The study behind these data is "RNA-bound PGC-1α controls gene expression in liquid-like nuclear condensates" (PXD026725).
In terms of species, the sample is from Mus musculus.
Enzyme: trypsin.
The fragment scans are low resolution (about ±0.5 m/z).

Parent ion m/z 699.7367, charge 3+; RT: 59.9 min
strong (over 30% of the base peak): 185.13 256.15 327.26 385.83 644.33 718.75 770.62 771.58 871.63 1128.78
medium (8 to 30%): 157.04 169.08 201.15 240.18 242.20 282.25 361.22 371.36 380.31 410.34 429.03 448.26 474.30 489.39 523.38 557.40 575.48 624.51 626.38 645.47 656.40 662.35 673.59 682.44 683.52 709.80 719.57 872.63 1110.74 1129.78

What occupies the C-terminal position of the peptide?
Lysine (K).

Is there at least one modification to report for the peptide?
Negative.

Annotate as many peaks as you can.
y_3 +LTK 361.22, y_4 +K 489.39, y_6 +AL 673.59, y_7 +P 770.62, y_7++ 385.83, y_8 +T 871.63, y_11 +GTV 1128.78, y_14++ +PPI 718.75, b_2 +SP 185.13, b_3 +A 256.15, b_4 +A 327.26, b_5 +F 474.30, b_6 +T 575.48, b_7 +S 662.35, b_8++ +P 380.31, y_11-H2O 1110.74, b_6-H2O 557.40, b_7-H2O 644.33, b_7-H2O isotope 645.47, y_7 isotope 771.58, y_8 isotope 872.63, y_11 isotope 1129.78

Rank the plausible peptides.
SPAAFTSPPIGTVTPALKLTK
Confidence: very high, 99%
Alternatives: none close

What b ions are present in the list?
b2, b3, b4, b5, b6, b7 and b8.

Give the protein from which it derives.
Polymerase delta-interacting protein 3 (Poldip3, Q8BG81), residues 127 to 147.

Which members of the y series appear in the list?
y3, y4, y6, y7, y8, y11 and y14.

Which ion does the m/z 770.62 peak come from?
It is y_7 at m/z 770.62: the last 7 residues (PALKLTK), charge 1+.